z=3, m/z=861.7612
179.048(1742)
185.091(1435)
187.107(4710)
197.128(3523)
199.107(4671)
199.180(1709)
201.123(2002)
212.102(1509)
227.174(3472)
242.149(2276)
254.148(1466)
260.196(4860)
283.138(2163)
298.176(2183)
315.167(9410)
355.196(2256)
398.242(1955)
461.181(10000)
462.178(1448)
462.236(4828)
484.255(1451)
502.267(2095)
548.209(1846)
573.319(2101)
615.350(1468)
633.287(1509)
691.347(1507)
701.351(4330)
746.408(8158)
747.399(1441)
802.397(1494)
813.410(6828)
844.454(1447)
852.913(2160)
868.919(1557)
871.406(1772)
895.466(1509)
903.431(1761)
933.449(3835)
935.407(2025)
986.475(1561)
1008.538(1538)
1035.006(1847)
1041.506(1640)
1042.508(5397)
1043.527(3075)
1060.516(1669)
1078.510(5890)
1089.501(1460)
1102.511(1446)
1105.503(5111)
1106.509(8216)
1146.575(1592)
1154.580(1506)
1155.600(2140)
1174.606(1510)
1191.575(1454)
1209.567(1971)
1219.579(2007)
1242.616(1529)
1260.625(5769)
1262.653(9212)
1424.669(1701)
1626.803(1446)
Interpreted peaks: b3 (315.17), y11 (1262.65), y14^2 (813.41), y18^2 (1078.51), y2 (260.20), b2 (187.11), b6 (701.35), y16-NH3^2 (933.45), y17^2 (1035.01), y15-H2O^2 (868.92), y7 (895.47), y12-H2O^2 (691.35), b19-NH3^2 (1089.50)
ID: SVQLSWQEPEHPNGVITEYEIK - fairly confident
Modified residues: none; Theoretical neutral mass: 2582.2653 Da; Share of listed intensity explained: 30%; Taxon: Mus musculus; Observed mass: 2582.262 Da

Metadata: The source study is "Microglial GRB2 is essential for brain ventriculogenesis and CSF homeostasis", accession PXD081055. Sample organism: Mus musculus. Conditions of this sample: material: whole brain; genotype: wild type (Grb2 fl/fl control). Proteins were cut into peptides with trypsin. The peptide ions were fragmented by HCD; the mass spectrometer was Q Exactive Plus.